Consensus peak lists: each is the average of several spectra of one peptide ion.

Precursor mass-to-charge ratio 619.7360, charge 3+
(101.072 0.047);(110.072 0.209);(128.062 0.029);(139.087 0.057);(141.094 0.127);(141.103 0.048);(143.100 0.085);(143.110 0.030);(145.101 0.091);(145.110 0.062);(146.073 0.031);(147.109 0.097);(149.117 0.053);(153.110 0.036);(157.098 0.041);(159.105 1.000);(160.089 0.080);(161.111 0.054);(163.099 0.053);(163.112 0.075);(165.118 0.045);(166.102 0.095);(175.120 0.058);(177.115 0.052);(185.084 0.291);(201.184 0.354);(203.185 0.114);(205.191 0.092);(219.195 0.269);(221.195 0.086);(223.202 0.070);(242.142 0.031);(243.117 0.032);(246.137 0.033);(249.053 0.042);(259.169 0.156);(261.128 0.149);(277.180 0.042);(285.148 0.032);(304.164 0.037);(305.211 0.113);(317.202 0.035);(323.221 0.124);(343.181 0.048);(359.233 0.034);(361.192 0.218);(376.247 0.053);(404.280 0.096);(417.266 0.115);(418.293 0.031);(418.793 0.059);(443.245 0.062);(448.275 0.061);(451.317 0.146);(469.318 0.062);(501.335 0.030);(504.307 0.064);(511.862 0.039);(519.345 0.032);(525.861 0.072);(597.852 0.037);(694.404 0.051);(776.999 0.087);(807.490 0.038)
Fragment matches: y1 = 451.317, y3 = 694.404, y4 = 807.490, b1 = 404.280, b2++ = 418.793, b3++ = 469.318, b4++ = 525.861, intact tag = 305.211
Proposed sequence: (itraq8)-VK(itraq8)TLLNEK(itraq8)
Confidence in the match: 90%
PTMs: an iTRAQ 8-plex tag on the N-terminus, an iTRAQ 8-plex tag on K2 and an iTRAQ 8-plex tag on K8
Chemical formula: C63[13C]21H149N20[15N]3O22
Explained intensity: 10%
Bond coverage: 6 of 7
Source protein: Large ribosomal subunit protein uL29 (rpmC, P0A7M6)
Location: 53-60
Species: Escherichia coli

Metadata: Source organism: Escherichia coli. The peptide ions were fragmented by HCD.